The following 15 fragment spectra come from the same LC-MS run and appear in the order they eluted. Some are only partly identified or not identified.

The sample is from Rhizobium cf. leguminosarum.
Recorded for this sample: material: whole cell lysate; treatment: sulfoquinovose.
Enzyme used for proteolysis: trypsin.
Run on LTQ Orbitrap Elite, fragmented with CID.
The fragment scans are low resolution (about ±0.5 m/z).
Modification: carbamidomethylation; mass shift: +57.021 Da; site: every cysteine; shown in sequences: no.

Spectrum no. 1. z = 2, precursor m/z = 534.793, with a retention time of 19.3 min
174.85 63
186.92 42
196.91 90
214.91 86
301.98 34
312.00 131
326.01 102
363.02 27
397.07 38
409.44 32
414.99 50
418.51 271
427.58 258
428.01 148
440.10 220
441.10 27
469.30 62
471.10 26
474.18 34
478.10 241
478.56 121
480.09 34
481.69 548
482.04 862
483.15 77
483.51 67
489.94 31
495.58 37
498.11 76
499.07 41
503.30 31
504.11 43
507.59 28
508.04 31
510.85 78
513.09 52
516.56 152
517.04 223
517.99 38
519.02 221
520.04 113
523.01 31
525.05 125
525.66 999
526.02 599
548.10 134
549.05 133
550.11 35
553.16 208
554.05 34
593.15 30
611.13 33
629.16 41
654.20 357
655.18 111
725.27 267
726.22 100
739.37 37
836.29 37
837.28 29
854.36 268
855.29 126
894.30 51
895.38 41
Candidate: LTEATIQHR, firm
Chemical formula: C45H77N15O15
Backbone bonds with an ion: 8 of 8
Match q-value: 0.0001
Precursor neutral mass: 1067.571 Da
Interpreted peaks: b2-H2O 196.91, b2 214.91, y2 312.00, b3-H2O 326.01, b4-H2O 397.07, y7^2 427.58, y3 440.10, y3+i 441.10, y8^2 478.10, b5-H2O 498.11, precursor-H2O^2 525.66, y4 553.16, y4+i 554.05, b6-H2O 611.13, b6 629.16, y5 654.20, y5+i 655.18, y6 725.27, y6+i 726.22, b7-H2O 739.37, y7-H2O 836.29, y7 854.36, y7+i 855.29, b8 894.30

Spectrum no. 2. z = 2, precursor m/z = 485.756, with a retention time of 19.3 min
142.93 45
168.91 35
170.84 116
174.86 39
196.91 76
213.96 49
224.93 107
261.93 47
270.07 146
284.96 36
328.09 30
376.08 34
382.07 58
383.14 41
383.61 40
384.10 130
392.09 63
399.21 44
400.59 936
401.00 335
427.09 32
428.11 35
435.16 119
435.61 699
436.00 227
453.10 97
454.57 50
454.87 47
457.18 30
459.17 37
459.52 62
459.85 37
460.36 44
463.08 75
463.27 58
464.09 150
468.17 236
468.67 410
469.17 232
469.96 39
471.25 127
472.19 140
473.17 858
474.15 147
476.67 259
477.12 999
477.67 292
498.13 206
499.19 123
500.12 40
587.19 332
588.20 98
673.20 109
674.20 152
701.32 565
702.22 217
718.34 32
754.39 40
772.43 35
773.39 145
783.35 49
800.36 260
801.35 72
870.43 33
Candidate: GIVNNPNSR, firm
Chemical formula: C39H67N15O14
Backbone bonds with an ion: 7 of 8
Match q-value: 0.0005
Precursor neutral mass: 969.497 Da
Interpreted peaks: y2 261.93, b3 270.07, y3 376.08, b4 384.10, y7^2 400.59, y8^2 457.18, y4 473.17, y4+i 474.15, precursor-H2O^2 477.12, b5 498.13, y5 587.19, y5+i 588.20, y6 701.32, y6+i 702.22, y7-NH3 783.35, y7 800.36, y7+i 801.35

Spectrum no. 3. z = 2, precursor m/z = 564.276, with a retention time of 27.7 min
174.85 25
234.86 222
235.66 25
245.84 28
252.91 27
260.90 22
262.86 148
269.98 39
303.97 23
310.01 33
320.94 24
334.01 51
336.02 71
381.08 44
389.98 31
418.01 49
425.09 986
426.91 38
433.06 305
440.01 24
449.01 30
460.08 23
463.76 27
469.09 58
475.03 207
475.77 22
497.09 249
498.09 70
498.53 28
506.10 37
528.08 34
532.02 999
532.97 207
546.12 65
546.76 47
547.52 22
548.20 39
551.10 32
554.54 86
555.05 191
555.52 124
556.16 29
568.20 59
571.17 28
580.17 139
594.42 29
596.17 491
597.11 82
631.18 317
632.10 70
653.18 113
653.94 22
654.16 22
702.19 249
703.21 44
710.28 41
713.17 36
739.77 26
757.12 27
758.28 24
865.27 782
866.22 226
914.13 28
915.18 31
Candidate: YVYAVGGNER, firm
Chemical formula: C50H74N14O16
Backbone bonds with an ion: 7 of 9
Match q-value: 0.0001
Precursor neutral mass: 1126.537 Da
Interpreted peaks: a2 234.86, b2 262.86, y2 303.97, y3 418.01, y8^2 433.06, a4 469.09, y4 475.03, b4 497.09, b4+i 498.09, y5 532.02, y5+i 532.97, precursor-H2O^2 555.05, a5 568.20, b5 596.17, b5+i 597.11, y6 631.18, y6+i 632.10, b6 653.18, y7 702.19, y7+i 703.21, b7 710.28, y8 865.27, y8+i 866.22

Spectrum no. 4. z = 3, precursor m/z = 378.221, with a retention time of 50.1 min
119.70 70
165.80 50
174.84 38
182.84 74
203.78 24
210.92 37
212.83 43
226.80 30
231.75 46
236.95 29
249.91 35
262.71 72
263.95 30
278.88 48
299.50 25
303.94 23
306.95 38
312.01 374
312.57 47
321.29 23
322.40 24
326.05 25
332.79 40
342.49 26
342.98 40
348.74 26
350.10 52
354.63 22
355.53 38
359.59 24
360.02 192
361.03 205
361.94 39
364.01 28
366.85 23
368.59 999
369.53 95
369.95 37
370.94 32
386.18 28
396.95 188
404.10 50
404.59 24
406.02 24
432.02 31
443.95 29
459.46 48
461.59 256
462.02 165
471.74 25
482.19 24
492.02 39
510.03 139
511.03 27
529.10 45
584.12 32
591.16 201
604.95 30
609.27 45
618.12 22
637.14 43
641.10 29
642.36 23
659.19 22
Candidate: DHSGLLLHLK, speculative; or LVAAAFTNLGR, speculative
More than one sequence is compatible with the scan.
Precursor neutral mass: 1131.641 Da
Interpreted peaks (top candidate): y6^2 or b7^2 368.59, b4 or y3 396.95, b5 or y4 510.03

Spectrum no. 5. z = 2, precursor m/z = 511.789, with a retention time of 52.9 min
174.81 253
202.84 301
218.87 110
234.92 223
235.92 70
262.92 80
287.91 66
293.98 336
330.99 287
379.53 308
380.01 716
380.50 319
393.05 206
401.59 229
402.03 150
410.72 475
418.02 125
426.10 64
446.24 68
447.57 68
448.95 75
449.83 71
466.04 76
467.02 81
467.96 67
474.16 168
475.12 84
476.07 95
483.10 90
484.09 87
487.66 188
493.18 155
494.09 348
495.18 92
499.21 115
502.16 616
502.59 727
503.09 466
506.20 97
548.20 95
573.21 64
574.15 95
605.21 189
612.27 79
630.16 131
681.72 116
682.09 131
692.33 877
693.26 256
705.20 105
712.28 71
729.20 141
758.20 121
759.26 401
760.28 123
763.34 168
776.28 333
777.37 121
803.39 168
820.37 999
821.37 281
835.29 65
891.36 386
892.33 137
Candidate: MAQSVLVFK, firm
Chemical formula: C47H79N11O12S
Backbone bonds with an ion: 7 of 8
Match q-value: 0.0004
Precursor neutral mass: 1021.563 Da
Interpreted peaks: b2 202.84, y2 293.98, b3 330.99, y3 393.05, y7^2 410.72, b4 418.02, y8^2 446.24, precursor-H2O^2 502.59, y4 506.20, y5 605.21, b6-H2O 612.27, b6 630.16, y6 692.33, y6+i 693.26, b7-NH3 712.28, b7 729.20, y7 820.37, y7+i 821.37, y8 891.36, y8+i 892.33

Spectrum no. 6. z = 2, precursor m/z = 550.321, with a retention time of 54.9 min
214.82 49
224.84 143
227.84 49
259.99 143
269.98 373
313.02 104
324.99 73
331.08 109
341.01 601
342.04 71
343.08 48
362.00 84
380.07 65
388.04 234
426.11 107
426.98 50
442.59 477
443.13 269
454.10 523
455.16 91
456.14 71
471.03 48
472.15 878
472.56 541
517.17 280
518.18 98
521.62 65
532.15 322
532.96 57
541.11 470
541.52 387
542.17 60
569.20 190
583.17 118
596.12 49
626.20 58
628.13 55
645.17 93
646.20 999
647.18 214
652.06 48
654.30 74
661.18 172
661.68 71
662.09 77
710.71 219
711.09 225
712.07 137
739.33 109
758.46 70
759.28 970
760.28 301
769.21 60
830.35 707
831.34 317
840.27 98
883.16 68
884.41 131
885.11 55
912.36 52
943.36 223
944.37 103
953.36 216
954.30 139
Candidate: GVLAIEEGAIK, firm
Chemical formula: C49H86N12O16
Backbone bonds with an ion: 10 of 10
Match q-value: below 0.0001
Precursor neutral mass: 1098.627 Da
Interpreted peaks: y2 259.99, b3 269.98, a4 or y3-H2O 313.02, y3 331.08, b4 341.01, y7^2 380.07, y4 388.04, a5 426.11, b5 454.10, b5+i 455.16, y9^2 472.15, y5 517.17, y5+i 518.18, y10^2 521.62, precursor-H2O^2 541.11, b6 583.17, y6-H2O 628.13, y6 646.20, y6+i 647.18, y7 759.28, y7+i 760.28, b8 769.21, y8 830.35, y8+i 831.34, b9 840.27, y9 943.36, y9+i 944.37, b10 953.36, b10+i 954.30

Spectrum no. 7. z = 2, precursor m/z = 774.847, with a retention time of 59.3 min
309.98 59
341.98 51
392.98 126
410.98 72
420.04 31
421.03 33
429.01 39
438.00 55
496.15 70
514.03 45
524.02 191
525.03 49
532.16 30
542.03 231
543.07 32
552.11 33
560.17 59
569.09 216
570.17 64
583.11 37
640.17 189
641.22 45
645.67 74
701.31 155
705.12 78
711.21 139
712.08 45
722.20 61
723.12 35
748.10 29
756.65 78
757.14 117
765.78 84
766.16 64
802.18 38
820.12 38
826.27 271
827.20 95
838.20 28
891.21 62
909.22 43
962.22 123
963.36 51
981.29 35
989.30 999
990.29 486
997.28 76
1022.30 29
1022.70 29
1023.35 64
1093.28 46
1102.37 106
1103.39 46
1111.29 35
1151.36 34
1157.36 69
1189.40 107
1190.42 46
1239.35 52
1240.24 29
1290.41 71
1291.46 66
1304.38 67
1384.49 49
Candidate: EETSIYDAAMQYK, firm
Chemical formula: C67H101N15O25S
Backbone bonds with an ion: 10 of 12
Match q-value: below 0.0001
Precursor neutral mass: 1547.679 Da
Interpreted peaks: y2 309.98, b3-H2O 341.98, y3-H2O 420.04, y3-NH3 421.03, b4-H2O 429.01, y3 438.00, a5 532.16, b5-H2O 542.03, b5-H2O+i 543.07, b5 560.17, y4 569.09, y4+i 570.17, y5 640.17, y5+i 641.22, y11^2 645.67, y12-H2O^2 701.31, b6-H2O 705.12, y6 711.21, y6+i 712.08, precursor-H2O^2 765.78, b7-H2O 820.12, y7 826.27, y7+i 827.20, b7 838.20, b8-H2O 891.21, b8 909.22, b9-H2O 962.22, b9-H2O+i 963.36, y8 989.30, y8+i 990.29, b10-H2O 1093.28, y9 1102.37, y9+i 1103.39, b10 1111.29, y10 1189.40, y10+i 1190.42, b11 1239.35, b11+i 1240.24, y11 1290.41, y11+i 1291.46, b12-H2O 1384.49

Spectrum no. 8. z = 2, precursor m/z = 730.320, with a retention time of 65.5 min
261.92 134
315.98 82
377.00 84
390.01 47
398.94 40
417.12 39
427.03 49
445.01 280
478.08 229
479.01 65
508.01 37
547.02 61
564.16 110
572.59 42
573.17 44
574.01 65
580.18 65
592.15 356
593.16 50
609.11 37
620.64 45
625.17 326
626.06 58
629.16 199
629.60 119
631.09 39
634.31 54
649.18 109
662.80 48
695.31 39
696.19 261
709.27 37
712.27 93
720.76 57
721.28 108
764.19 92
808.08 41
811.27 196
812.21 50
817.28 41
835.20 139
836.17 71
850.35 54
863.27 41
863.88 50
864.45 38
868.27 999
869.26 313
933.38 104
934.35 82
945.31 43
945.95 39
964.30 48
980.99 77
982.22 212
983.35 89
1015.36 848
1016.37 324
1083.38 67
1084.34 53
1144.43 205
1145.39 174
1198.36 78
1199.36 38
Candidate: SDIEFGDAFTDSR, firm
Chemical formula: C62H90N16O25
Backbone bonds with an ion: 10 of 12
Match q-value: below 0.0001
Precursor neutral mass: 1458.625 Da
Interpreted peaks: y2 261.92, b3 315.98, y3 377.00, a4 417.12, b4-H2O 427.03, b4 445.01, y4 478.08, y4+i 479.01, a5 564.16, b5 592.15, b5+i 593.16, y5 625.17, y5+i 626.06, y11^2 629.16, b6-H2O 631.09, b6 649.18, y6 696.19, precursor-H2O^2 721.28, b7 764.19, y7 811.27, y7+i 812.21, b8-H2O 817.28, b8 835.20, b8+i 836.17, y8-H2O 850.35, y8 868.27, y8+i 869.26, b9-H2O 964.30, b9 982.22, b9+i 983.35, y9 1015.36, y9+i 1016.37, b10 1083.38, b10+i 1084.34, y10 1144.43, y10+i 1145.39, b11 1198.36, b11+i 1199.36

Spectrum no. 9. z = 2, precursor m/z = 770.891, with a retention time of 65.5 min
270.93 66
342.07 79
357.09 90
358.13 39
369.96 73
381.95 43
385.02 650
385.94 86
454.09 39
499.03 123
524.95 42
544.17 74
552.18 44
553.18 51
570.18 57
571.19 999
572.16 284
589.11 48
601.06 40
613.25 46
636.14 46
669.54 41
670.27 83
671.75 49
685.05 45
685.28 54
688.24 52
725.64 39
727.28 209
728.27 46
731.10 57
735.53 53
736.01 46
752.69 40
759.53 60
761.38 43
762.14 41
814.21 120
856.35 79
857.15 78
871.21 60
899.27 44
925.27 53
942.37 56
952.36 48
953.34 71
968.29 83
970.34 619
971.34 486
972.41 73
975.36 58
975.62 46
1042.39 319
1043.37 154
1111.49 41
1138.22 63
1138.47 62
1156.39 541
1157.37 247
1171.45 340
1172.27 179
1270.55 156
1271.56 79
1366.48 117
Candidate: AGAAVEADEGVWPIR, firm
Chemical formula: C68H105N19O22
Backbone bonds with an ion: 10 of 14
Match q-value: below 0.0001
Precursor neutral mass: 1539.767 Da
Interpreted peaks: b4 270.93, a5 342.07, b5 369.96, y3 385.02, y3+i 385.94, b6 499.03, b7-H2O 552.18, y4-H2O 553.18, b7 570.18, y4 571.19, y4+i 572.16, y5 670.27, b8 685.28, y6 727.28, y6+i 728.27, b9 814.21, y7 856.35, b10 871.21, a11 942.37, b11-H2O 952.36, y8-H2O 953.34, b11 970.34, y8 971.34, y8+i 972.41, y9 1042.39, y9+i 1043.37, b12-H2O 1138.47, b12 1156.39, b12+i 1157.37, y10 1171.45, y10+i 1172.27, y11 1270.55, y11+i 1271.56, b14 1366.48

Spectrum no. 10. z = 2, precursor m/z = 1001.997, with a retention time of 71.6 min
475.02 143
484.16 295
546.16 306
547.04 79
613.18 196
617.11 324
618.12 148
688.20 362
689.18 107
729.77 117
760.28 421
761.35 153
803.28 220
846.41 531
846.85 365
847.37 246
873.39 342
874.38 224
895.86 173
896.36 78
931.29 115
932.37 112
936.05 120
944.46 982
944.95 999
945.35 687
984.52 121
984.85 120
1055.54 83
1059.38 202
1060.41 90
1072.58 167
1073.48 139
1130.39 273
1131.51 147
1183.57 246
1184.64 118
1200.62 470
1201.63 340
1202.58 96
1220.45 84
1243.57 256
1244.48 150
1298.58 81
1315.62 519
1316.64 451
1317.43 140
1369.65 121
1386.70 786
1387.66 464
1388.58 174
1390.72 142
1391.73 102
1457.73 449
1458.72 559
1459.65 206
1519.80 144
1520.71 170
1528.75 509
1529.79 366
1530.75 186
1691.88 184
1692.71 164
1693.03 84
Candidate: DPVYAAADQQALFESLHK, firm
Chemical formula: C90H135N23O29
Backbone bonds with an ion: 14 of 17
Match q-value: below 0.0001
Precursor neutral mass: 2001.979 Da
Interpreted peaks: b4 475.02, y4 484.16, b5 546.16, b5+i 547.04, y5 613.18, b6 617.11, b6+i 618.12, b7 688.20, b7+i 689.18, y6 760.28, y6+i 761.35, b8 803.28, y15^2 846.41, y7 873.39, y7+i 874.38, y16^2 895.86, b9 931.29, y8 944.46, y17^2 944.95, y9-NH3 1055.54, b10 1059.38, b10+i 1060.41, y9 1072.58, y9+i 1073.48, b11 1130.39, b11+i 1131.51, y10-NH3 1183.57, y10-NH3+i 1184.64, y10 1200.62, y10+i 1201.63, b12 1243.57, b12+i 1244.48, y11-NH3 1298.58, y11 1315.62, y11+i 1316.64, y12-NH3 1369.65, y12 1386.70, y12+i 1387.66, b13 1390.72, b13+i 1391.73, y13 1457.73, b14 1519.80, b14+i 1520.71, y14 1528.75, y14+i 1529.79, y15 1691.88, y15+i 1692.71

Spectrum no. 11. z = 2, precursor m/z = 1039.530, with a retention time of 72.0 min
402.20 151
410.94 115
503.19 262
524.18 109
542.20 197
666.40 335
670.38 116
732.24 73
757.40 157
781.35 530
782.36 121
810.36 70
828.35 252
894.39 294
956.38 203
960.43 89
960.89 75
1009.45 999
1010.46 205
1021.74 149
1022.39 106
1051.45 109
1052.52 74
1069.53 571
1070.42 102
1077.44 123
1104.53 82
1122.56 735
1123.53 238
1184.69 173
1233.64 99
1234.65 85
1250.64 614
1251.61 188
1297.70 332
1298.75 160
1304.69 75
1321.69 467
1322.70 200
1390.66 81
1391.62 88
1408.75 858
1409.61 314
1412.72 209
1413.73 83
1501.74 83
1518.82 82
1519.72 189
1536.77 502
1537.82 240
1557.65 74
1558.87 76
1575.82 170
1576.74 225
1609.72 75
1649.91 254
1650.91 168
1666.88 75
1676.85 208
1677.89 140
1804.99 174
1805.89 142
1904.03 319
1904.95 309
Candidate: SAQAALQSAQLDLDYTQVR, firm
Chemical formula: C88H144N26O32
Backbone bonds with an ion: 15 of 18
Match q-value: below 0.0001
Precursor neutral mass: 2077.045 Da
Interpreted peaks: y3 402.20, y4 503.19, b6-H2O 524.18, b6 542.20, y5 666.40, b7 670.38, b8 757.40, y6 781.35, y6+i 782.36, b9-H2O 810.36, b9 828.35, y7 894.39, b10 956.38, y17^2 960.43, y8 1009.45, y8+i 1010.46, b11 1069.53, b11+i 1070.42, y9-H2O 1104.53, y9 1122.56, y9+i 1123.53, b12 1184.69, y10-NH3 1233.64, y10-NH3+i 1234.65, y10 1250.64, y10+i 1251.61, b13 1297.70, b13+i 1298.75, y11-NH3 1304.69, y11 1321.69, y11+i 1322.70, y12-H2O 1390.66, y12-NH3 1391.62, y12 1408.75, y12+i 1409.61, b14 1412.72, b14+i 1413.73, y13-H2O 1518.82, y13-NH3 1519.72, y13 1536.77, y13+i 1537.82, b15-H2O 1557.65, b15 1575.82, y14 1649.91, y14+i 1650.91, b16 1676.85, b16+i 1677.89, b17 1804.99, b17+i 1805.89, b18 1904.03, b18+i 1904.95

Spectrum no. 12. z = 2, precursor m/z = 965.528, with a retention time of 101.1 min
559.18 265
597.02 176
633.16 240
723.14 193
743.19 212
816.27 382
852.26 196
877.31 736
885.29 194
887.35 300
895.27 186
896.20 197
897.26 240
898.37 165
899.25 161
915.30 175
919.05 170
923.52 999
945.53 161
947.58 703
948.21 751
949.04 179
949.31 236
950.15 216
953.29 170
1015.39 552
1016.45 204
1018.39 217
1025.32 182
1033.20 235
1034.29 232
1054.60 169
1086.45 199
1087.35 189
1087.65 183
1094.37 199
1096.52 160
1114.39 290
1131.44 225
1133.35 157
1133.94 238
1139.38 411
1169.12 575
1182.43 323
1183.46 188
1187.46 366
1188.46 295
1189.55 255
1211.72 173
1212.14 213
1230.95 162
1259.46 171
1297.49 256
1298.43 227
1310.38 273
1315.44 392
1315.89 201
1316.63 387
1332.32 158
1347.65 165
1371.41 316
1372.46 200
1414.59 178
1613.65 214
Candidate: TLEATVQTAQAGTVEIGLK, firm
Chemical formula: C83H144N22O30
Backbone bonds with an ion: 9 of 18
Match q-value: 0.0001
Precursor neutral mass: 1929.041 Da
Interpreted peaks: y5 559.18, b7 743.19, y8 816.27, y9 887.35, b9-H2O 897.26, b9-H2O+i 898.37, b9 915.30, y10 1015.39, y10+i 1016.45, b10-H2O 1025.32, y11 1086.45, b11 1114.39, y12 1187.46, y12+i 1188.46, y13 1315.44, b14 1371.41, b14+i 1372.46, y14 1414.59, b16 1613.65

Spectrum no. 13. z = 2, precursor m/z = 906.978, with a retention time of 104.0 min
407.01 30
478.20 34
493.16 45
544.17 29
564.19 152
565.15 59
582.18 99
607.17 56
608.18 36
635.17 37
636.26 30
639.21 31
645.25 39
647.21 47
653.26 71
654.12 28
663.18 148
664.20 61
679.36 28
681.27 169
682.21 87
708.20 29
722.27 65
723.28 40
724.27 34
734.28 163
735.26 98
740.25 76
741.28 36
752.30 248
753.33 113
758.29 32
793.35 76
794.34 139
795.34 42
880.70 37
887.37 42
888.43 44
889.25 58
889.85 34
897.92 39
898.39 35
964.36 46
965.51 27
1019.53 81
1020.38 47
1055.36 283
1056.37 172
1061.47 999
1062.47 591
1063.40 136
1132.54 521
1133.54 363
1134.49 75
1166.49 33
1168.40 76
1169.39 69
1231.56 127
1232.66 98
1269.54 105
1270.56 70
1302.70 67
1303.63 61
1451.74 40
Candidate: SFYLAVAPGIFGDISQK, firm
Chemical formula: C86H129N19O24
Backbone bonds with an ion: 8 of 16
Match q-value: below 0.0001
Precursor neutral mass: 1811.941 Da
Interpreted peaks: b4-H2O 493.16, b5-H2O 564.19, b5 582.18, y6 647.21, a6 653.26, b6-H2O 663.18, b6 681.27, b6+i 682.21, b7-H2O 734.28, b7-H2O+i 735.26, b7 752.30, b7+i 753.33, y7 794.34, y7+i 795.34, b9-H2O 888.43, precursor-H2O^2 897.92, y9 964.36, y9+i 965.51, b10 1019.53, b10+i 1020.38, y10 1061.47, y10+i 1062.47, y11 1132.54, y11+i 1133.54, b11 1166.49, y12 1231.56, y12+i 1232.66, y13 1302.70, y13+i 1303.63, b14 1451.74

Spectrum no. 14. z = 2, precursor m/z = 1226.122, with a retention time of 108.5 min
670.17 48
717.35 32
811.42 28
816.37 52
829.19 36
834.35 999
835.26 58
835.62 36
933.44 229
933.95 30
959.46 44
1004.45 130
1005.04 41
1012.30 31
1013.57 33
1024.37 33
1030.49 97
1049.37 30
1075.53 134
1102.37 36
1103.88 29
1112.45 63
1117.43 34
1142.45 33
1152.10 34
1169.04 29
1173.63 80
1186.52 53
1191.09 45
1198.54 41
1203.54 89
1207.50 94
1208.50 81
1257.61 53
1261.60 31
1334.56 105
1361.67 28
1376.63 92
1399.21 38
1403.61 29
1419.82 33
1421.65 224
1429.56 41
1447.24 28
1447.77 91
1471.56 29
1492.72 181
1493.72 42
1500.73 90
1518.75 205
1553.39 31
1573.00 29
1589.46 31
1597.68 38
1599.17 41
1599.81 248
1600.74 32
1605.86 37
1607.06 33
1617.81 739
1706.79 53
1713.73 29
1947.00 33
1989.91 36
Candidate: VALAQDFTLASMQAAVPTMTWAK, firm
Chemical formula: C110H175N27O32S2
Backbone bonds with an ion: 11 of 22
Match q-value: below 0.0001
Precursor neutral mass: 2450.229 Da
Interpreted peaks: a7 717.35, y7-H2O 816.37, y7 834.35, y7+i 835.26, y8 933.44, b9 959.46, y9 1004.45, b10-NH3 1013.57, b10 1030.49, y10 1075.53, b11 1117.43, y11-NH3 1186.52, y11 1203.54, y12 1334.56, b13 1376.63, y13-H2O 1403.61, y13 1421.65, b14 1447.77, y14 1492.72, y14+i 1493.72, b15-H2O 1500.73, b15 1518.75, b16-H2O 1599.81, y15 1605.86, b16 1617.81, y16 1706.79, b19 1947.00

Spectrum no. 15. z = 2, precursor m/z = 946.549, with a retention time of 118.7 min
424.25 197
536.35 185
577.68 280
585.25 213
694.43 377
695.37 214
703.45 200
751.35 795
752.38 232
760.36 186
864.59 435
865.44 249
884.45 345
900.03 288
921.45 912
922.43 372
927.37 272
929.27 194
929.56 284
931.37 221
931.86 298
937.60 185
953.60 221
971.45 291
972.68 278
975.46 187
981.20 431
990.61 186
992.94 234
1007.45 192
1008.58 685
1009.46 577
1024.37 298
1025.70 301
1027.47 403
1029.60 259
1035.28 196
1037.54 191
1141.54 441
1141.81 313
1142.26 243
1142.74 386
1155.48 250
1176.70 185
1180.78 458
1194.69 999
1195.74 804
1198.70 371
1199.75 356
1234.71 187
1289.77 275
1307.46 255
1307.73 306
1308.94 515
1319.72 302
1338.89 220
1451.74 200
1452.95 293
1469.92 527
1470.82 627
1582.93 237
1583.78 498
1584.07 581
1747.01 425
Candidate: GVLTTLLWSGIGSAILYK, firm
Chemical formula: C90H146N20O24
Backbone bonds with an ion: 10 of 17
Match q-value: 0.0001
Precursor neutral mass: 1891.083 Da
Interpreted peaks: y4 536.35, b6 585.25, y6 694.43, y6+i 695.37, y7 751.35, y7+i 752.38, y8 864.59, y8+i 865.44, b8 884.45, y9 921.45, y9+i 922.43, precursor-H2O^2 937.60, b9-H2O 953.60, b9 971.45, y10-H2O 990.61, y10 1008.58, b11 1141.54, y11-H2O 1176.70, b12-H2O 1180.78, y11 1194.69, y11+i 1195.74, b12 1198.70, y12-H2O 1289.77, y12 1307.73, b14-H2O 1338.89, b15-H2O 1451.74, b15 1469.92, b16 1582.93